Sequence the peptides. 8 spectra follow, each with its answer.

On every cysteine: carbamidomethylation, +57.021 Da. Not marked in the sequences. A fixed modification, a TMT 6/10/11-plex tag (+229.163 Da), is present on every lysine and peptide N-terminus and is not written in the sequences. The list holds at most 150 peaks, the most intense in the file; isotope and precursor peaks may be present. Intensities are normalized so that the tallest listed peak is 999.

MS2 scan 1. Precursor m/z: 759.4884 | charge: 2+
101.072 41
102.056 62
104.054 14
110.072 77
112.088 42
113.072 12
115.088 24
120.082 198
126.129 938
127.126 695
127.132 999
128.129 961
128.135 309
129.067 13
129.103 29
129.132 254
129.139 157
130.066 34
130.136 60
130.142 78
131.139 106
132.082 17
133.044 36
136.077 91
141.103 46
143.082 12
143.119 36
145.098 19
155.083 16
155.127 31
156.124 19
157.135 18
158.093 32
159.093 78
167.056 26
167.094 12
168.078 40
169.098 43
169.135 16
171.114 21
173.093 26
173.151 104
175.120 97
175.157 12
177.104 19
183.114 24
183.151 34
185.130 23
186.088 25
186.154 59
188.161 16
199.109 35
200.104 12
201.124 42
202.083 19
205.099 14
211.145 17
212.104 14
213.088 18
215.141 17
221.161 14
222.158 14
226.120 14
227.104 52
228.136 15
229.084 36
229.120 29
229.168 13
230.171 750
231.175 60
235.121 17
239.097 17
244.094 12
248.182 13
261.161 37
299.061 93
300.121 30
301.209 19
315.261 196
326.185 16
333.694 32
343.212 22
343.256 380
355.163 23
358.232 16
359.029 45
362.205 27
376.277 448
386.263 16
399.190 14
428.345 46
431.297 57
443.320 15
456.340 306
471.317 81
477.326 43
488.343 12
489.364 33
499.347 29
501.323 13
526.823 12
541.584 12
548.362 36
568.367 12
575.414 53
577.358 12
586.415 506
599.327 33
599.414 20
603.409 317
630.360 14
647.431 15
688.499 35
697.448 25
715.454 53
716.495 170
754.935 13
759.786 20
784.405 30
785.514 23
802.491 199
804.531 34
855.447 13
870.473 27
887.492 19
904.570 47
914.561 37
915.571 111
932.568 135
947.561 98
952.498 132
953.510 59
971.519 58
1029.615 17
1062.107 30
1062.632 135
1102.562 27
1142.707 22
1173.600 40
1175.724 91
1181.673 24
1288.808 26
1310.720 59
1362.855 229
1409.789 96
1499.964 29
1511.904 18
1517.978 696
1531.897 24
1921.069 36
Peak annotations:
- y1, 376.277
- y2, 489.364
- y3, 586.415
- y4, 715.454
- y4^2+, 358.232
- y5, 802.491
- y6, 915.571
- y8, 1175.724
- b1, 343.256
- b2, 456.340
- b3, 603.409
- b4, 716.495
- b6, 932.568
- b7, 1029.615
- b8, 1142.707
- y4-18, 697.448
- b5-18, 785.514
- b6-18, 914.561
- a1, 315.261
- a2, 428.345
- a3, 575.414
- a4, 688.499
- a6, 904.570
- p, 1517.978
- int(IS-18), 183.114
- int(PI-28), 183.151
- int(EP-28), 199.109
- int(IS), 201.124
- int(PI), 211.145
- int(EP), 227.104
- int(LF), 261.161
- imm E, 102.056
- imm F, 120.082
- tag ion, 230.171
- reporter ion, 126.129
- reporter ion, 127.126
- reporter ion, 127.132
- reporter ion, 128.129
- reporter ion, 128.135
- reporter ion, 129.132
- reporter ion, 129.139
- reporter ion, 130.136
- reporter ion, 130.142
- reporter ion, 131.139
- tag ion isotope, 231.175
Interpretation: LLFISEPIK
P(correct): 99%

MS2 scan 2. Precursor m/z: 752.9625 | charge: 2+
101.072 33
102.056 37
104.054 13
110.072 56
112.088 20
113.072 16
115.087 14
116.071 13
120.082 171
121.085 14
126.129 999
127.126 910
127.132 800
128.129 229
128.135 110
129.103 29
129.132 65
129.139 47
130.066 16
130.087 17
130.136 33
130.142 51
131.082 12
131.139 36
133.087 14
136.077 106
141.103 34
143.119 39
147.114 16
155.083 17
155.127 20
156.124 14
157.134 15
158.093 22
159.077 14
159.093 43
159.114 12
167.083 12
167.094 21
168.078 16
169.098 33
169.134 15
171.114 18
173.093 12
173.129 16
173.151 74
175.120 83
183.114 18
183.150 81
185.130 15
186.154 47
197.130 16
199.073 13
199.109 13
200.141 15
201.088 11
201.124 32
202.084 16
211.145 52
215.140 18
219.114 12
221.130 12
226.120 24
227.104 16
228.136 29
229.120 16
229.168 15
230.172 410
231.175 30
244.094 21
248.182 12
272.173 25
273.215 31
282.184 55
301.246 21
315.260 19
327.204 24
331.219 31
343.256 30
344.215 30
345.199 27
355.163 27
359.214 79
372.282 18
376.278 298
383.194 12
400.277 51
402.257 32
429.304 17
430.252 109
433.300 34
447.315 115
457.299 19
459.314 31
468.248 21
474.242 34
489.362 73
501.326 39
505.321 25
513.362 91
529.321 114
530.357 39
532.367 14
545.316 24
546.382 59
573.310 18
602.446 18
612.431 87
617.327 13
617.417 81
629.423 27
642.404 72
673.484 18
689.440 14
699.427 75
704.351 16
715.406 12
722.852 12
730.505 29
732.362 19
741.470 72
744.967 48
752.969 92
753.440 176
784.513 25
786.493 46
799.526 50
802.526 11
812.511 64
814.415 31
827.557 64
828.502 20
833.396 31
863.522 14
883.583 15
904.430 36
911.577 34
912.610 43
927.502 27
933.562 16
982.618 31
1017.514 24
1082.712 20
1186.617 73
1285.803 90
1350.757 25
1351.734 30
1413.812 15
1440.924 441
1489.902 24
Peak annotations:
- y1, 376.278
- y6, 863.522
- b1, 359.214
- b2, 430.252
- b3, 529.321
- b4, 642.404
- b5, 699.427
- b6, 812.511
- b7, 911.577
- b8, 982.618
- y2-64, 459.314
- y4-64, 629.423
- y6-64, 799.526
- y7-64, 912.610
- y9-64, 1082.712
- a1, 331.219
- a2, 402.257
- a3, 501.326
- a6, 784.513
- a7, 883.583
- p^2+, 752.969
- imm E, 102.056
- imm M, 104.054
- tag ion, 230.172
- reporter ion, 126.129
- reporter ion, 127.126
- reporter ion, 127.132
- reporter ion, 128.129
- reporter ion, 128.135
- reporter ion, 129.132
- reporter ion, 129.139
- reporter ion, 130.136
- reporter ion, 130.142
- reporter ion, 131.139
- tag ion isotope, 231.175
Interpretation: EAVLGLVAM(+15.99)K
P(correct): 99%

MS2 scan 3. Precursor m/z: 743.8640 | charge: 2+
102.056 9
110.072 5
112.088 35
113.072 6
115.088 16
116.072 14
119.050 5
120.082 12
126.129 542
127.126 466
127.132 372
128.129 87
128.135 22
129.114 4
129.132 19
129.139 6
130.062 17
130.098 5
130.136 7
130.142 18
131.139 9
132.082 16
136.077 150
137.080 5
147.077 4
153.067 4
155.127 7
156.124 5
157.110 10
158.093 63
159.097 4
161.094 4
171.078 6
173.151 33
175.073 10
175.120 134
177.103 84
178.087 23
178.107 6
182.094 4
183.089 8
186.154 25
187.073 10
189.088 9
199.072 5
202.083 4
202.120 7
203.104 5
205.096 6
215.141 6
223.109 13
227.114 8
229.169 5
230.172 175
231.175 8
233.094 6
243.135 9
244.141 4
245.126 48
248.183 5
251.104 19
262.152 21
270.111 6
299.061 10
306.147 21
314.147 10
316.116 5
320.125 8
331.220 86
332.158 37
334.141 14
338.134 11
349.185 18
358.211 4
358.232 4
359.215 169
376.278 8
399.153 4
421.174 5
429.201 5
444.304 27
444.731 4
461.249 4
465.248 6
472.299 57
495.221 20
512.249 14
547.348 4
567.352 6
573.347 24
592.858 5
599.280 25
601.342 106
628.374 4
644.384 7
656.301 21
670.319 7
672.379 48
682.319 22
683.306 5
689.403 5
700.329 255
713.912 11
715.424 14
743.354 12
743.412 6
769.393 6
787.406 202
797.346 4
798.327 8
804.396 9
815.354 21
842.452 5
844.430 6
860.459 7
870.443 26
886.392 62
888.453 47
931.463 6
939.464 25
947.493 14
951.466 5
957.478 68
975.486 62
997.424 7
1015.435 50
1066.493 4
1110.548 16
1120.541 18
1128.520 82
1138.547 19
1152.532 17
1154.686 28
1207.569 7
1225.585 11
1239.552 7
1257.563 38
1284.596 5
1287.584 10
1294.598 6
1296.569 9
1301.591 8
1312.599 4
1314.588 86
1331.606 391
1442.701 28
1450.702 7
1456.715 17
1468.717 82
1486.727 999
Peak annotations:
- y1, 175.120
- y2, 262.152
- y3, 349.185
- y4, 512.249
- y5, 599.280
- y6, 700.329
- y7, 815.354
- y8, 886.392
- y9, 1015.435
- y10, 1128.520
- b1, 359.215
- b2, 472.299
- b3, 601.342
- b4, 672.379
- b5, 787.406
- b6, 888.453
- b7, 975.486
- b8, 1138.547
- b9, 1225.585
- y1-18, 157.110
- y1-17, 158.093
- y2-18, 244.141
- y2-17, 245.126
- y3-17, 332.158
- y4-17, 495.221
- y6-18, 682.319
- y6-17, 683.306
- y7-18, 797.346
- y7-17, 798.327
- y9-18, 997.424
- b5-18, 769.393
- b6-18, 870.443
- b7-18, 957.478
- b8-18, 1120.541
- b9-18, 1207.569
- b10-18, 1294.598
- a1, 331.220
- a2, 444.304
- a3, 573.347
- a4, 644.384
- a6, 860.459
- a7, 947.493
- a8, 1110.548
- p, 1486.727
- int(SS-28), 147.077
- int(TS-28), 161.094
- int(TS-18), 171.078
- int(SS), 175.073
- int(AD), 187.073
- int(TS), 189.088
- int(LE-28), 215.141
- int(SY-28), 223.109
- int(SY-18), 233.094
- int(LE), 243.135
- int(SY), 251.104
- int(EAD), 316.116
- int(SYS-18), 320.125
- int(SYS), 338.134
- int(LEAD), 429.201
- imm E, 102.056
- imm R-17, 112.088
- imm R, 129.114
- imm Y, 136.077
- tag ion, 230.172
- reporter ion, 126.129
- reporter ion, 127.126
- reporter ion, 127.132
- reporter ion, 128.129
- reporter ion, 128.135
- reporter ion, 129.132
- reporter ion, 129.139
- reporter ion, 130.136
- reporter ion, 130.142
- reporter ion, 131.139
- imm Y isotope, 137.080
- y1-17 isotope, 159.097
- tag ion isotope, 231.175
Interpretation: ELEADTSYSSR
P(correct): 99%

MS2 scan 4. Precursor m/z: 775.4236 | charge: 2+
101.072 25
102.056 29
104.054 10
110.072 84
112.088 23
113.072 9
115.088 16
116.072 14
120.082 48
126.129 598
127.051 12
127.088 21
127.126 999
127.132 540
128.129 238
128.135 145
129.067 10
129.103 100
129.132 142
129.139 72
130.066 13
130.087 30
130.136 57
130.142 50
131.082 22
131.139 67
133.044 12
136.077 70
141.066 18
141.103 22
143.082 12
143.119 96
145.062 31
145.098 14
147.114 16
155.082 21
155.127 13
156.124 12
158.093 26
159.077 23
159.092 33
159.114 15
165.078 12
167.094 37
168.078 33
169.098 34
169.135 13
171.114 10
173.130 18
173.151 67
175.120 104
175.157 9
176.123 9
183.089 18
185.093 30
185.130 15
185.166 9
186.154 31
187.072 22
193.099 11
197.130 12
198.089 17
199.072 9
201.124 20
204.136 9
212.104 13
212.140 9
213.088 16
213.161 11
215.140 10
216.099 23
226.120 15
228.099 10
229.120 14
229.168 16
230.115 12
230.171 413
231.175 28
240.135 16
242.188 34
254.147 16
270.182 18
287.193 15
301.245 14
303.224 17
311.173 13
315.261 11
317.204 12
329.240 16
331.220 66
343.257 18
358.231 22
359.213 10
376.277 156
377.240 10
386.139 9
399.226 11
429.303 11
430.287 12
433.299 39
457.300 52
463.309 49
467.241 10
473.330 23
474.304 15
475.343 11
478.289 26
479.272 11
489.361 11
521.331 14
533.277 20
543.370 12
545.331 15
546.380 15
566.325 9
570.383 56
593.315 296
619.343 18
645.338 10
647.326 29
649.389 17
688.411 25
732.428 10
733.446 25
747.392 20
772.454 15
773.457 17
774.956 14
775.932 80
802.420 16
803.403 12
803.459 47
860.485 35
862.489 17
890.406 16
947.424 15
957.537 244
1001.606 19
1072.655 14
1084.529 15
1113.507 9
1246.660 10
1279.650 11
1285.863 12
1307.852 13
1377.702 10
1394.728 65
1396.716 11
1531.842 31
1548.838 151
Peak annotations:
- y1, 376.277
- y2, 463.309
- y3, 649.389
- y5, 803.459
- y6, 860.485
- y7, 957.537
- y7^2+, 479.272
- b1, 331.220
- b2, 478.289
- b3, 593.315
- b5, 747.392
- a1, 303.224
- int(GPG), 212.104
- imm F, 120.082
- imm W, 159.092
- tag ion, 230.171
- reporter ion, 126.129
- reporter ion, 127.126
- reporter ion, 127.132
- reporter ion, 128.129
- reporter ion, 128.135
- reporter ion, 129.132
- reporter ion, 129.139
- reporter ion, 130.136
- reporter ion, 130.142
- reporter ion, 131.139
- tag ion isotope, 231.175
Interpretation: TFDPGPGWSK
P(correct): 99%

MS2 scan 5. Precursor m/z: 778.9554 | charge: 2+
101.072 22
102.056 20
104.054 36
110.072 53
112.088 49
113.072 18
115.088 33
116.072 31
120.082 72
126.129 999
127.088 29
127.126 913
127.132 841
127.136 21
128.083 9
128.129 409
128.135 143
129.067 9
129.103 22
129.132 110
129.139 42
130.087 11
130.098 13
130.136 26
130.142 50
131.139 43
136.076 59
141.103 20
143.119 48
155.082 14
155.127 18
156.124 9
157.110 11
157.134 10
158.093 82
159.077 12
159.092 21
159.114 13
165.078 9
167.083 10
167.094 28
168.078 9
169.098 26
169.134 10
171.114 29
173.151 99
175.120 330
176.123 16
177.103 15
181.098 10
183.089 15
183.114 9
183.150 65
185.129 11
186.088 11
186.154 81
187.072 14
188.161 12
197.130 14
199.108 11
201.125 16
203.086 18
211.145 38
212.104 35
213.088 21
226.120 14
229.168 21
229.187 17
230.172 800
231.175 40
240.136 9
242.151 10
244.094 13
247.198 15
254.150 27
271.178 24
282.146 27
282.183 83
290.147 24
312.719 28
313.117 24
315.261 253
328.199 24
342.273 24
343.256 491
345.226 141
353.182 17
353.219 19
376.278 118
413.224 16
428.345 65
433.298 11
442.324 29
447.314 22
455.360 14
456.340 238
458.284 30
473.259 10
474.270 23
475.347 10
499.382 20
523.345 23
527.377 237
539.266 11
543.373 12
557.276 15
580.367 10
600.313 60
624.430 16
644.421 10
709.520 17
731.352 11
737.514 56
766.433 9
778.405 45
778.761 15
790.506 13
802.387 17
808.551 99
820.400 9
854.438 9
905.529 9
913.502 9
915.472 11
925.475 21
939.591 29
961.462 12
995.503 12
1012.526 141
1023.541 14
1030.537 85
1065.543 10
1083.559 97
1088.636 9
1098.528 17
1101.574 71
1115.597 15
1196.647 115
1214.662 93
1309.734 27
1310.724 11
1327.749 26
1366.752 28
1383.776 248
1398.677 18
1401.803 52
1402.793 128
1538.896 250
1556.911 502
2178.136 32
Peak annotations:
- y1, 376.278
- y2, 523.345
- y4, 766.433
- y5, 913.502
- y7, 1115.597
- y8, 1214.662
- b1, 343.256
- b2, 442.324
- b3, 543.373
- b4, 644.421
- b6, 905.529
- y8-18, 1196.647
- a1, 315.261
- p, 1556.911
- imm E, 102.056
- imm F, 120.082
- tag ion, 230.172
- reporter ion, 126.129
- reporter ion, 127.126
- reporter ion, 127.132
- reporter ion, 127.136
- reporter ion, 128.129
- reporter ion, 128.135
- reporter ion, 129.132
- reporter ion, 129.139
- reporter ion, 130.136
- reporter ion, 130.142
- reporter ion, 131.139
- tag ion isotope, 231.175
Interpretation: IVTTFNEFK
P(correct): 95%

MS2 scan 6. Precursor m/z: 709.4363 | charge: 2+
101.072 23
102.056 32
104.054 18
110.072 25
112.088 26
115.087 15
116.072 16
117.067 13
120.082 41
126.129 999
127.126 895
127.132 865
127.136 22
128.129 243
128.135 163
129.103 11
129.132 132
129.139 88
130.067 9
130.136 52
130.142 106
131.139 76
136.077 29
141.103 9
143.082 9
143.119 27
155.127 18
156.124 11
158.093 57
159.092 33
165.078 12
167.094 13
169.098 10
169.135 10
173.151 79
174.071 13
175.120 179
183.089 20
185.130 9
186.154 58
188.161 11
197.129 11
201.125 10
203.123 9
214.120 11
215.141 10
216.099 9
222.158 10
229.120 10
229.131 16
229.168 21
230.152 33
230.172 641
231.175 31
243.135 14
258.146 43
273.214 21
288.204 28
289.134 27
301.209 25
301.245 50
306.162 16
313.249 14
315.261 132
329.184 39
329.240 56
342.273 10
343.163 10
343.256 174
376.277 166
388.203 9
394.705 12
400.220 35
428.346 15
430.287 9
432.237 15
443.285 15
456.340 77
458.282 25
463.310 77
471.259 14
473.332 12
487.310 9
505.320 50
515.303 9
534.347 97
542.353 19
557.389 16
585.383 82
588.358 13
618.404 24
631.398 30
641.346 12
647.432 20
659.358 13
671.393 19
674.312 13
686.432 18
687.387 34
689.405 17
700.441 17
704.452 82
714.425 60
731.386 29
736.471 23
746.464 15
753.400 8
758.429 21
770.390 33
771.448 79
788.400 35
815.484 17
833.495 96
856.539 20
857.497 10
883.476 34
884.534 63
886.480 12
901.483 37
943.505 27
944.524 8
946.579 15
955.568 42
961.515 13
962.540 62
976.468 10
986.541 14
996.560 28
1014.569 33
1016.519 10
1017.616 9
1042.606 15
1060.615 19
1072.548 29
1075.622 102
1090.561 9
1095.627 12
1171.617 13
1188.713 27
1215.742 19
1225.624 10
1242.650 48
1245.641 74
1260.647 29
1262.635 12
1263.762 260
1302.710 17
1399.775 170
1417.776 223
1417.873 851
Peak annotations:
- y1, 376.277
- y2, 463.310
- y3, 534.347
- y4, 647.432
- y5, 704.452
- y6, 833.495
- y7, 962.540
- y8, 1075.622
- b1, 343.256
- b2, 456.340
- b3, 585.383
- b4, 714.425
- b5, 771.448
- b6, 884.534
- b7, 955.568
- b8, 1042.606
- y6-18, 815.484
- y7-18, 944.524
- a1, 315.261
- a2, 428.346
- a3, 557.389
- a4, 686.432
- a6, 856.539
- p-18^2+, 700.441
- p, 1417.873
- int(GIAS), 329.184
- imm E, 102.056
- tag ion, 230.172
- reporter ion, 126.129
- reporter ion, 127.126
- reporter ion, 127.132
- reporter ion, 127.136
- reporter ion, 128.129
- reporter ion, 128.135
- reporter ion, 129.132
- reporter ion, 129.139
- reporter ion, 130.136
- reporter ion, 130.142
- reporter ion, 131.139
- tag ion isotope, 231.175
Interpretation: ILEEGIASK
P(correct): 99%

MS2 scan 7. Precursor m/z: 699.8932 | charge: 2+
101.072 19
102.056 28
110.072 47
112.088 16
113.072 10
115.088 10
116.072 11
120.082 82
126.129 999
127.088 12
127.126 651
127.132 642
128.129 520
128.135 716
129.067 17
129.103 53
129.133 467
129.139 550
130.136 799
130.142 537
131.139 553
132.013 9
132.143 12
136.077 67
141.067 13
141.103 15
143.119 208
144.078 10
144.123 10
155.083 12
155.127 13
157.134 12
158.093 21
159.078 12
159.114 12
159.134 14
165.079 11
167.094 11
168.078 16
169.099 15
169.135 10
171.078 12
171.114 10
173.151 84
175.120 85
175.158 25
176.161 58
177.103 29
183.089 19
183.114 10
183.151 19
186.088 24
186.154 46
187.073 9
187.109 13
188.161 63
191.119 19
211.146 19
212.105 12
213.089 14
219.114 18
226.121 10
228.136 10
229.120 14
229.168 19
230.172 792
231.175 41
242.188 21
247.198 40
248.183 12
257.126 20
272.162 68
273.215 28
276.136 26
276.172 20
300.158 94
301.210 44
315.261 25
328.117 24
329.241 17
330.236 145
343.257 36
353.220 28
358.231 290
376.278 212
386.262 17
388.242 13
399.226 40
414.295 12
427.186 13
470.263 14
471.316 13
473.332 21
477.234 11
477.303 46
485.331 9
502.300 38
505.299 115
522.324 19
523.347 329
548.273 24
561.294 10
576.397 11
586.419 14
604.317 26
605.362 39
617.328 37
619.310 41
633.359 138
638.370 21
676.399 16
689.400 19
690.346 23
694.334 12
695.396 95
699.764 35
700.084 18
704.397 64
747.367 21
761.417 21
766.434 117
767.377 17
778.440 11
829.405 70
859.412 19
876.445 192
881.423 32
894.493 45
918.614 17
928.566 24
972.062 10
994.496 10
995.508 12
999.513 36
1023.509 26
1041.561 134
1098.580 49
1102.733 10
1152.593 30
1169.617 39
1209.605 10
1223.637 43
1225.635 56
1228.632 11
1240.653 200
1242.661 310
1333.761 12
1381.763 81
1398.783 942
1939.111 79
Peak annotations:
- y1, 376.278
- y2, 523.347
- y3, 638.370
- y4, 695.396
- y5, 766.434
- y6, 894.493
- y7, 1041.561
- b1, 358.231
- b2, 505.299
- b3, 633.359
- b4, 704.397
- b5, 761.417
- b6, 876.445
- b7, 1023.509
- b6-17, 859.412
- a1, 330.236
- a2, 477.303
- a3, 605.362
- a4, 676.399
- p, 1398.783
- int(QAG), 257.126
- imm Q, 101.072
- imm F, 120.082
- tag ion, 230.172
- reporter ion, 126.129
- reporter ion, 127.126
- reporter ion, 127.132
- reporter ion, 128.129
- reporter ion, 128.135
- reporter ion, 129.133
- reporter ion, 129.139
- reporter ion, 130.136
- reporter ion, 130.142
- reporter ion, 131.139
- reporter ion isotope, 132.143
- tag ion isotope, 231.175
Interpretation: QFQAGDFK
P(correct): 99%

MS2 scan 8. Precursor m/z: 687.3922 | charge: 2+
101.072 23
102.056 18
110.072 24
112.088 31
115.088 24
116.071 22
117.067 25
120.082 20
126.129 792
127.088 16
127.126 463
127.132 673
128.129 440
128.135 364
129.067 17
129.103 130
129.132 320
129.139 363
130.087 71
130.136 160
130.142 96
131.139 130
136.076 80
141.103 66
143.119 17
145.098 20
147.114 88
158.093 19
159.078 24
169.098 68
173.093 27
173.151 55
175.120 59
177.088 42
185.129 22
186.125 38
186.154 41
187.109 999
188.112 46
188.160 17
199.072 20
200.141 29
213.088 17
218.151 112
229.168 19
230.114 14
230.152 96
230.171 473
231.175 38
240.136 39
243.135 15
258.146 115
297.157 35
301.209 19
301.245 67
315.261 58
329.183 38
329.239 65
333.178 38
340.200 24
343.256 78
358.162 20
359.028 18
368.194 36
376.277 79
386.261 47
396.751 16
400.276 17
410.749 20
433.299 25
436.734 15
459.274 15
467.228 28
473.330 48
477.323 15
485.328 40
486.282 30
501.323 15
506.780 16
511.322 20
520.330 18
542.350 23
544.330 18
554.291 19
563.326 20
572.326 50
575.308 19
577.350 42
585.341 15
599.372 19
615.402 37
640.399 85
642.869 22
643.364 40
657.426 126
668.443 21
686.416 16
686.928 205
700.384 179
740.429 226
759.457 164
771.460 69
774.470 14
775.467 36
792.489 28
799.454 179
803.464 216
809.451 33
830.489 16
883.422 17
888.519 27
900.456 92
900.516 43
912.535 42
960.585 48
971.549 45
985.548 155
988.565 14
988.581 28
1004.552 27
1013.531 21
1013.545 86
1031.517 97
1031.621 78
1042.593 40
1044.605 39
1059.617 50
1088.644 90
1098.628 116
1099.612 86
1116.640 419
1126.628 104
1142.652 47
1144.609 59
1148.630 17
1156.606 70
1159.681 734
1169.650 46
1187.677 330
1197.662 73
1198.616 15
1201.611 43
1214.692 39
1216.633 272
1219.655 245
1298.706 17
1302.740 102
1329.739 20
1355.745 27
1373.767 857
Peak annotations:
- y2, 187.109
- y3, 258.146
- y7, 554.291
- b1, 343.256
- b2, 400.276
- b3, 501.323
- b4, 657.426
- b6^2+, 459.274
- b7, 988.581
- b8, 1059.617
- b9, 1116.640
- b10, 1187.677
- b11^2+, 642.869
- y2-18, 169.098
- y3-18, 240.136
- y4-18, 297.157
- b4-17, 640.399
- b5-17, 803.464
- b6-17, 900.516
- b7-17, 971.549
- b7-17^2+, 486.282
- b8-17, 1042.593
- b9-18, 1098.628
- b9-17, 1099.612
- b10-18^2+, 585.341
- a1, 315.261
- a3, 473.330
- a7, 960.585
- a8, 1031.621
- a9, 1088.644
- a10, 1159.681
- int(PAAGA), 368.194
- imm R-17, 112.088
- imm Y, 136.076
- tag ion, 230.171
- reporter ion, 126.129
- reporter ion, 127.126
- reporter ion, 127.132
- reporter ion, 128.129
- reporter ion, 128.135
- reporter ion, 129.132
- reporter ion, 129.139
- reporter ion, 130.136
- reporter ion, 130.142
- reporter ion, 131.139
- y2 isotope, 188.112
- tag ion isotope, 231.175
Interpretation: LGTRYPAAGAPA
P(correct): 99%

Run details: Sample organism: Cupriavidus necator H16. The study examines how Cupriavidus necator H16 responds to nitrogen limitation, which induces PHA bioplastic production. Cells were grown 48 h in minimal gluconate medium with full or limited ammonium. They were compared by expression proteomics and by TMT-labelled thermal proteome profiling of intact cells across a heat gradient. Cleaved with trypsin. Instrument used: Q Exactive. Where isotope peaks gave a fragment's charge, it was converted to its singly charged m/z.